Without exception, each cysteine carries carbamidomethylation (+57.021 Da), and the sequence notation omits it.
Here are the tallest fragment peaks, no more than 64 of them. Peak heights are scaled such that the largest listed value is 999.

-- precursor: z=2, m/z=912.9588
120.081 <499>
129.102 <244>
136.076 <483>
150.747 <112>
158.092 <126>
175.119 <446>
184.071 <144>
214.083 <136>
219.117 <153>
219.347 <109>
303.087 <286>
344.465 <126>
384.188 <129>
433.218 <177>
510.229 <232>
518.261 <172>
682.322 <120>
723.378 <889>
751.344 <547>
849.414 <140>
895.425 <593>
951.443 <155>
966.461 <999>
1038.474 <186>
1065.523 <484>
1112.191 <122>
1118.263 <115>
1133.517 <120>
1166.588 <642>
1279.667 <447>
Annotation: immonium Y at 136.08; y1-NH3 at 158.09; y1 at 175.12; b3-H2O at 214.08; y6 at 723.38; y8 at 895.43; y9 at 966.46; y10 at 1065.52; y11 at 1166.59; y12 at 1279.67
Peptide candidates:
1. GSSGSGLLTVAGDGSYQLR (confidence 90%)
Modified residues: none
Molecular formula: C76H125N23O29
Precursor mass error: +0.9 ppm
Backbone bonds with an ion: 7 of 18
Measured neutral mass: 1823.903 Da
Stretches of unproven order: G1-L7, G12-D13, G14-L18

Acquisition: Protease used: trypsin. Analysis was carried out on Q Exactive HF.